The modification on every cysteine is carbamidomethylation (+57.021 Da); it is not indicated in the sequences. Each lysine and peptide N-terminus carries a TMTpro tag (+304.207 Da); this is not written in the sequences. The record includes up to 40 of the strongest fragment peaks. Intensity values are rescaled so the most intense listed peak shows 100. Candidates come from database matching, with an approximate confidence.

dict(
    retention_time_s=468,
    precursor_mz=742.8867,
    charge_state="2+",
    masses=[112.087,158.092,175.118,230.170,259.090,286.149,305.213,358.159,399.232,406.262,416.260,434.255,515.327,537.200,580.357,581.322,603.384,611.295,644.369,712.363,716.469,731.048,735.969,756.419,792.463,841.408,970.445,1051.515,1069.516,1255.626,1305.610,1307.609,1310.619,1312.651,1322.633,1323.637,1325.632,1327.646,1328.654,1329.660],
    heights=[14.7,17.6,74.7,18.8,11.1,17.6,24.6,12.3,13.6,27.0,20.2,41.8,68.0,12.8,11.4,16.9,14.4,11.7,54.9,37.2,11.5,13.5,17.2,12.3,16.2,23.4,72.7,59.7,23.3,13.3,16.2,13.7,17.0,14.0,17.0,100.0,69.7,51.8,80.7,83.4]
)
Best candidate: EFMEEVIQR
Match probability: 0.99
Mods: only the fixed ones; Explained intensity: 52%; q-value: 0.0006; Protein: von Willebrand factor (VWF, P04275); Position in protein: 1519-1527; Organism: Homo sapiens; Precursor neutral mass: 1483.759 Da
Fragment matches: [(175.118, "y1"), (970.445, "b5"), (515.327, "y4"), (1051.515, "y8"), (644.369, "y5"), (434.255, "b1"), (712.363, "b3"), (406.262, "a1"), (305.213, "intact tag"), (841.408, "b4"), (1069.516, "b6"), (416.260, "y3"), (158.092, "y1-NH3"), (286.149, "y2-NH3"), (581.322, "b2"), (112.087, "immonium R-NH3"), (399.232, "y3-NH3"), (537.200, "internal FMEE"), (358.159, "internal EEV"), (259.090, "internal EE")]

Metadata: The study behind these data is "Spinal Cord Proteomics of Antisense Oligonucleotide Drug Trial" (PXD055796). In terms of species, the sample is from Homo sapiens. Enzyme used for proteolysis: trypsin. The peptide ions were fragmented by HCD; the mass spectrometer was Orbitrap Astral.